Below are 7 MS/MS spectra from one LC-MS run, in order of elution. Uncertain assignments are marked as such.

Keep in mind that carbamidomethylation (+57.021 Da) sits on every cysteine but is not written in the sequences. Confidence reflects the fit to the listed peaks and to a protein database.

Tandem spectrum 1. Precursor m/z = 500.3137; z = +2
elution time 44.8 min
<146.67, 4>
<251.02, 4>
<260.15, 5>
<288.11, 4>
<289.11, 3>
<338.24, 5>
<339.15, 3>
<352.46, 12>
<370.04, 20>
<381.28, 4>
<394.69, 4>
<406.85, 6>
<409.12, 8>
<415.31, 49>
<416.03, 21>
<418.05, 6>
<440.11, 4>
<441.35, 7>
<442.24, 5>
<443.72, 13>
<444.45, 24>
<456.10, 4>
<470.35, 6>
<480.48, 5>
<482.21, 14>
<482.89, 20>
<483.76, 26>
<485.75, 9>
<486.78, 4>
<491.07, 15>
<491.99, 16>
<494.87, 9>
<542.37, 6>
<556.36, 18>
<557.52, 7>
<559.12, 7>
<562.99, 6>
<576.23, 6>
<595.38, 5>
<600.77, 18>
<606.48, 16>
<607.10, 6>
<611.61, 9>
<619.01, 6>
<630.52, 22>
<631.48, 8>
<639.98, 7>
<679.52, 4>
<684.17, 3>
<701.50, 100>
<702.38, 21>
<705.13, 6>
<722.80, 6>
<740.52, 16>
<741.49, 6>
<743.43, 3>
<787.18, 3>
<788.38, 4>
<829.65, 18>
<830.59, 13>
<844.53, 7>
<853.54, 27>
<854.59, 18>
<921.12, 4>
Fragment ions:
| m/z | ion |
|---|---|
| 701.50 | y7 |
| 415.31 | y8 2+ |
| 853.54 | b9 |
| 444.45 | y4 |
| 630.52 | y6 |
| 702.38 | y7 13C |
| 829.65 | y8 |
| 854.59 | b9 13C |
| 556.36 | b6 |
| 740.52 | b8 |
| 352.46 | b4-H2O |
| 631.48 | y6 13C |
| 441.35 | b5 |
| 557.52 | b6 13C |
| 741.49 | b8 13C |
| 542.37 | y5-NH3 |
| 260.15 | y2 |
Likeliest peptide: GLKAADAILK
How sure: 0.99
Other possibilities: none close
Explained intensity: 49%
Bond coverage: 7 of 9
Precursor neutral mass: 998.613 Da

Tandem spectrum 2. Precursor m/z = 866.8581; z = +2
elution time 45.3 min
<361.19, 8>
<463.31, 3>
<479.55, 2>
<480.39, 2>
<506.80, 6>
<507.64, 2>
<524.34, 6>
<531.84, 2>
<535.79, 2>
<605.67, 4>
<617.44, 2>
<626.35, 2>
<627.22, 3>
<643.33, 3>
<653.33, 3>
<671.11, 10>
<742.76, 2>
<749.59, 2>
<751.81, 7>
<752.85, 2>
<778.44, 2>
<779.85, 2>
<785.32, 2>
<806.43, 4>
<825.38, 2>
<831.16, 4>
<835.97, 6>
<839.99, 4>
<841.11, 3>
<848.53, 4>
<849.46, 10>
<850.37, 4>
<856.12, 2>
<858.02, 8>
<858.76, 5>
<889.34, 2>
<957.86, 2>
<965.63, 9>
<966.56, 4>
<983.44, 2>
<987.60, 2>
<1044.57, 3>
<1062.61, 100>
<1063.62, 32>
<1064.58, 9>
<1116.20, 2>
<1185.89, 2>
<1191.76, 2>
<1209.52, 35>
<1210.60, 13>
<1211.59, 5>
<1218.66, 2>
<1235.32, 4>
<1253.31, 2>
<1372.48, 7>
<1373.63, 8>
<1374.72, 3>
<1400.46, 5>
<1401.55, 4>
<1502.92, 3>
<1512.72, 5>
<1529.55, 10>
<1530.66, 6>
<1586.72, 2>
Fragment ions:
| m/z | ion |
|---|---|
| 1062.61 | y9 |
| 1209.52 | y10 |
| 1063.62 | y9 13C |
| 1210.60 | y10 13C |
| 671.11 | b5 |
| 1529.55 | b12 |
| 965.63 | y8 |
| 361.19 | b3 |
| 858.02 | precursor-H2O 2+ |
| 524.34 | b4 |
| 1530.66 | b12 13C |
| 1400.46 | b11 |
| 1235.32 | b10-H2O |
| 966.56 | y8 13C |
| 1401.55 | b11 13C |
| 643.33 | a5 |
| 1044.57 | y9-H2O |
| 463.31 | y4-NH3 |
| 653.33 | b5-H2O |
| 1253.31 | b10 |
| 1586.72 | b13 |
| 531.84 | y9 2+ |
| 617.44 | y5 |
Likeliest peptide: CAEYFPCSTHFEGK
How sure: 0.99
Other possibilities: none close
Explained intensity: 65%
Bond coverage: 9 of 13
Precursor neutral mass: 1731.702 Da

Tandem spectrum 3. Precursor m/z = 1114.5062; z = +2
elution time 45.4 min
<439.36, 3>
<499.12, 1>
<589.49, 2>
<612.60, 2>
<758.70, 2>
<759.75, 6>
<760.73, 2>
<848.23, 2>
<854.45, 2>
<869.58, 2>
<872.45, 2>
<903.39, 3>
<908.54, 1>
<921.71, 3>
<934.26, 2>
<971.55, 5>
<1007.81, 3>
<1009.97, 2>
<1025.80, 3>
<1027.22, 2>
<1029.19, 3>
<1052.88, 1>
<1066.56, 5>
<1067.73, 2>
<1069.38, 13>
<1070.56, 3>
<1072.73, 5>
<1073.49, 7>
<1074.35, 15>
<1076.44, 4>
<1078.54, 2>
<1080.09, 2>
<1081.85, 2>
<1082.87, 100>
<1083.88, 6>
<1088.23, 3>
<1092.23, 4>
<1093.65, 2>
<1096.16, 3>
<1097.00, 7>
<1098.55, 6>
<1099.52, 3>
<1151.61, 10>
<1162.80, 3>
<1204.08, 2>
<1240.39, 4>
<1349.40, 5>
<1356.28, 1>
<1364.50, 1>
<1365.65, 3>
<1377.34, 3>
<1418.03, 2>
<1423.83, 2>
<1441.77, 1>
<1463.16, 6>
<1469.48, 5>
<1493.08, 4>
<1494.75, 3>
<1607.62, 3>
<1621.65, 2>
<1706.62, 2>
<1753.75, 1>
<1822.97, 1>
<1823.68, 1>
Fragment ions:
| m/z | ion |
|---|---|
| 759.75 | y7 |
| 1469.48 | b12 |
| 1066.56 | y10 |
| 760.73 | y7 13C |
| 1067.73 | y10 13C |
Likeliest peptide: M[Oxidation]EEESNECHGHITSLAVLR
How sure: 0.90
Other possibilities: none close
Explained intensity: 7%
Bond coverage: 2 of 18
Precursor neutral mass: 2226.998 Da

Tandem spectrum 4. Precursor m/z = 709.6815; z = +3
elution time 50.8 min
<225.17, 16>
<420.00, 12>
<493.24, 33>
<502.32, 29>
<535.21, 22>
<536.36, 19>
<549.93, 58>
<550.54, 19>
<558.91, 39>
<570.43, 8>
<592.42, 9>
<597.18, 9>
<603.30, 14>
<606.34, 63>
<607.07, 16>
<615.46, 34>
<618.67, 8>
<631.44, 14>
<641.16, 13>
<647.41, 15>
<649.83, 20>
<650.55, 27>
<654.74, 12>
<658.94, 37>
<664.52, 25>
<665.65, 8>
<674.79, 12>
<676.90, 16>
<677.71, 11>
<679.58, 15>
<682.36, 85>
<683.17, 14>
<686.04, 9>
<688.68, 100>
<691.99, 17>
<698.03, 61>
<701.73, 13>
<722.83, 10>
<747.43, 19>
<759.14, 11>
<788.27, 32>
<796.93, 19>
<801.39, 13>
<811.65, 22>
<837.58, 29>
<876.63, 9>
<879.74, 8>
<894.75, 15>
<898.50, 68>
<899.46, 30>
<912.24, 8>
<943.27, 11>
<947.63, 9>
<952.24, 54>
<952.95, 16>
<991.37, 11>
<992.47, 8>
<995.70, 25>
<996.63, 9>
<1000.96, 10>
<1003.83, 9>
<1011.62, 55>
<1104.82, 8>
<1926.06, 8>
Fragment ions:
| m/z | ion |
|---|---|
| 898.50 | y7 |
| 606.34 | b11-H2O 2+ |
| 549.93 | b10-H2O 2+ |
| 1011.62 | y8 |
| 952.24 | y16 2+ |
| 558.91 | b10 2+ |
| 658.94 | b12 2+ |
| 615.46 | b11 2+ |
| 493.24 | b9-H2O 2+ |
| 788.27 | b14-H2O 2+ |
| 899.46 | y7 13C |
| 837.58 | b15-H2O 2+ or y14-H2O 2+ |
| 502.32 | b9 2+ |
| 664.52 | y5 |
| 995.70 | y17 2+ |
| 535.21 | y4 |
| 811.65 | y6 |
| 747.43 | b7-H2O |
| 796.93 | b14 2+ |
| 225.17 | b2 |
| 894.75 | b16-H2O 2+ or y15-H2O 2+ |
| 647.41 | y5-NH3 |
| 631.44 | y10 2+ |
| 943.27 | y16-H2O 2+ |
| 665.65 | y5 13C |
Likeliest peptide: HSPNSLETHLLSFEVNM[Oxidation]R
How sure: 0.99
Other possibilities: none close
Explained intensity: 53%
Bond coverage: 9 of 17
Precursor neutral mass: 2126.023 Da

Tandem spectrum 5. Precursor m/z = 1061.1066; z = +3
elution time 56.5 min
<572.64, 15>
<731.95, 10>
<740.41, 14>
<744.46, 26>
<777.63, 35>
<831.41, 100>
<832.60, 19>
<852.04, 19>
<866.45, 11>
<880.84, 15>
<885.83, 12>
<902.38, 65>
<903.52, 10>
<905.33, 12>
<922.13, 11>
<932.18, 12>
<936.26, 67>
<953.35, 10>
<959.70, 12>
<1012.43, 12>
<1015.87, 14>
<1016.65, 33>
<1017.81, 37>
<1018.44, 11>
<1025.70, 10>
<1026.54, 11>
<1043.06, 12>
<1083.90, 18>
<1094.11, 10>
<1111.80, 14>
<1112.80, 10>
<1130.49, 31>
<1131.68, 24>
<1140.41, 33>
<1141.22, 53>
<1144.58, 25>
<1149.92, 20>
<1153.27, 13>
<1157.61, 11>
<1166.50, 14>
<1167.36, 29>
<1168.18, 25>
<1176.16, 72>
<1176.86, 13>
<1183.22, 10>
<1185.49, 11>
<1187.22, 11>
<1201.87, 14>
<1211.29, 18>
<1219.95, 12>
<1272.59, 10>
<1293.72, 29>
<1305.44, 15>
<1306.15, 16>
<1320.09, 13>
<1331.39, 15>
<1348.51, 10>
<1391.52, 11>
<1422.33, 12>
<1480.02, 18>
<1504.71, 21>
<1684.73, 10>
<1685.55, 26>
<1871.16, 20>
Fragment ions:
| m/z | ion |
|---|---|
| 831.41 | y7 |
| 1176.16 | b19 2+ |
| 902.38 | y8 |
| 777.63 | b13-H2O 2+ |
| 1140.41 | b18 2+ |
| 1130.49 | y10 |
| 1293.72 | y11 |
| 744.46 | y6 |
| 1131.68 | y10 13C |
| 1149.92 | y18 2+ |
| 852.04 | b14 2+ |
| 832.60 | y7 13C |
| 1083.90 | b17 2+ |
| 740.41 | y12 2+ |
| 1320.09 | y21 2+ |
| 1219.95 | b20 2+ |
| 885.83 | y14 2+ |
| 866.45 | b8-H2O |
| 1026.54 | b16 2+ |
| 903.52 | y8 13C |
| 1684.73 | b14-H2O |
Likeliest peptide: EGDQLNNLHDM[Oxidation]QCMWYDLASGDSYFR
How sure: 0.75
Other possibilities: EGDQLNNLHDMQCM[Oxidation]WYDLASGDSYFR (0.15)
The doubt is over which residue is modified.
Precursor neutral mass: 3180.298 Da

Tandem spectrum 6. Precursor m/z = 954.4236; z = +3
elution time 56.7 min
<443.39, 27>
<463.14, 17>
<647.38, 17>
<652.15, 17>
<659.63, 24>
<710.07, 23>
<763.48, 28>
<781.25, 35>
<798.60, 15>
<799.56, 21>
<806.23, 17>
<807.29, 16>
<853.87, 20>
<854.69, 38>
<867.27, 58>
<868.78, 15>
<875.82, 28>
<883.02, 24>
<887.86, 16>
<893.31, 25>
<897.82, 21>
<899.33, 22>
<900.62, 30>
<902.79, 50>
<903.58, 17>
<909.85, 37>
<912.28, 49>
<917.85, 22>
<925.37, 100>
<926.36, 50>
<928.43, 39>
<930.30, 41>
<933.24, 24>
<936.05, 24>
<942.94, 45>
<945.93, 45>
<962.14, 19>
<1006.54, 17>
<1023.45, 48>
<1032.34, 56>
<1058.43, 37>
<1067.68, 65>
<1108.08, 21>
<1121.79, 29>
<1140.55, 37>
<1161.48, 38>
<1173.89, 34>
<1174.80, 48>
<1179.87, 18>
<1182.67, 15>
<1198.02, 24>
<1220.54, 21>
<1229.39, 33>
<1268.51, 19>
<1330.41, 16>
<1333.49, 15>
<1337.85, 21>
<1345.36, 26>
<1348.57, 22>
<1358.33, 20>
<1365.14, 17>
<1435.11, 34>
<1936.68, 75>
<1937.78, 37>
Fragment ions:
| m/z | ion |
|---|---|
| 925.37 | y7 |
| 1936.68 | b17 |
| 1067.68 | y17 2+ |
| 867.27 | y13 2+ |
| 1032.34 | y16 2+ |
| 902.79 | y14 2+ |
| 926.36 | y7 13C |
| 912.28 | b16 2+ |
| 930.30 | b9 |
| 1058.43 | b10 |
| 1937.78 | b17 13C |
| 781.25 | b8-H2O |
| 1345.36 | y10 or y22 2+ |
| 893.31 | y14-H2O 2+ |
| 799.56 | b8 |
| 1220.54 | b21 2+ |
| 1358.33 | b23 2+ |
| 463.14 | y7 2+ |
Likeliest peptide: ATVDDLLAMQACNLM[Oxidation]CLPENYQM[Oxidation]K
How sure: 0.90
Other possibilities: none close
Explained intensity: 40%
Bond coverage: 9 of 23
Precursor neutral mass: 2860.249 Da

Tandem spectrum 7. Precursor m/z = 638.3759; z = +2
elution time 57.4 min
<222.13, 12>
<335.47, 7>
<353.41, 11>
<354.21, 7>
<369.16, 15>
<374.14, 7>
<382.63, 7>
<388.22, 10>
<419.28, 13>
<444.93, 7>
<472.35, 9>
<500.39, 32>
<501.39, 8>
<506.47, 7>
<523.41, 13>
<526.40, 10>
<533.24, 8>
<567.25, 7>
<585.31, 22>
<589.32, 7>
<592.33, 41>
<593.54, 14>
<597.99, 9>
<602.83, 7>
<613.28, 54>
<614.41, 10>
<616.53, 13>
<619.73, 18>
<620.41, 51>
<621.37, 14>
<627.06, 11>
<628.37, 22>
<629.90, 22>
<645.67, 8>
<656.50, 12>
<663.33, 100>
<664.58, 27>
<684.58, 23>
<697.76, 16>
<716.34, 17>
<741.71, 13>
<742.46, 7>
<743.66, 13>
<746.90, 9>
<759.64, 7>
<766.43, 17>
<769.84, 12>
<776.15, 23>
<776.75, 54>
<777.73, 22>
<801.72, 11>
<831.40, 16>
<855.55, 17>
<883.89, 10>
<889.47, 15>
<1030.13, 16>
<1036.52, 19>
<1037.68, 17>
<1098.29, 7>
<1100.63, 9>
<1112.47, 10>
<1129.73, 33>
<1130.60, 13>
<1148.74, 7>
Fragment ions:
| m/z | ion |
|---|---|
| 663.33 | y6 |
| 776.75 | y7 |
| 613.28 | b5 |
| 592.33 | y5 |
| 1129.73 | b10 |
| 500.39 | b4 |
| 777.73 | y7 13C |
| 1036.52 | y9 |
| 831.40 | b7 |
| 889.47 | y8 |
| 369.16 | b3-H2O |
| 1130.60 | b10 13C |
| 222.13 | b2-H2O |
| 1112.47 | b10-NH3 |
| 614.41 | b5 13C |
| 472.35 | a4 |
| 501.39 | b4 13C |
Likeliest peptide: [Gln->pyro-Glu]-QKFLLAFQAVK
How sure: 0.99
Other possibilities: none close
Explained intensity: 43%
Bond coverage: 7 of 10
Precursor neutral mass: 1274.737 Da

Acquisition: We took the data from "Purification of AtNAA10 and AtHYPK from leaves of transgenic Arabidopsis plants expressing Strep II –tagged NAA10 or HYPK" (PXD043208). Organism of origin: Arabidopsis thaliana. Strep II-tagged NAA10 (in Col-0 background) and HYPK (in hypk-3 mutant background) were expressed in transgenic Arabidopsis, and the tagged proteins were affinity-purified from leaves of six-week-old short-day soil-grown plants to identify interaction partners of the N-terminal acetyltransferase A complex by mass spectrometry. Sample details: material: leaf; time: 6 weeks after germination; medium: soil, short-day; extract: Strep-Tactin XT affinity pull-down eluate. Digest: trypsin. Run on Q Exactive HF, fragmented with CID. The fragment scans are low resolution (about ±0.5 m/z).